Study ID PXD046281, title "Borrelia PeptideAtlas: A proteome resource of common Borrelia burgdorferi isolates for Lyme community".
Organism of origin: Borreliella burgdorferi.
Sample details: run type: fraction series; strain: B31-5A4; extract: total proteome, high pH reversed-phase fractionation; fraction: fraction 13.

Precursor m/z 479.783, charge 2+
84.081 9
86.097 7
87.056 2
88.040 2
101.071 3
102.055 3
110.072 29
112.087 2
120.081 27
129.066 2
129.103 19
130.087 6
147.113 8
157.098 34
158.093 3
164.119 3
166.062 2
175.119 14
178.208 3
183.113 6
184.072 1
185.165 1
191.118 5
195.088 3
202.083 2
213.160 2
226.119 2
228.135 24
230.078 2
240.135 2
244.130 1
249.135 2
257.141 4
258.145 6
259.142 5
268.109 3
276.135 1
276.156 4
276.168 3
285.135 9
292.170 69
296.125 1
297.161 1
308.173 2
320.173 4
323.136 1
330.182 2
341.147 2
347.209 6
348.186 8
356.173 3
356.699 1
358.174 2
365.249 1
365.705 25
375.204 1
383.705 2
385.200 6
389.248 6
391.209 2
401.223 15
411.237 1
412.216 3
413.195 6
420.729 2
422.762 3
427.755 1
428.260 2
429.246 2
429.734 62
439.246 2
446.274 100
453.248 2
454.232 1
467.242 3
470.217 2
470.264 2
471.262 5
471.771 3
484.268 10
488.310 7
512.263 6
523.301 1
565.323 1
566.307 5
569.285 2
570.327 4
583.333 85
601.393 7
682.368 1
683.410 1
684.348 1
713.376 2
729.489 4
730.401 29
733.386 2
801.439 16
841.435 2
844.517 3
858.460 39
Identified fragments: none made
Match: unassigned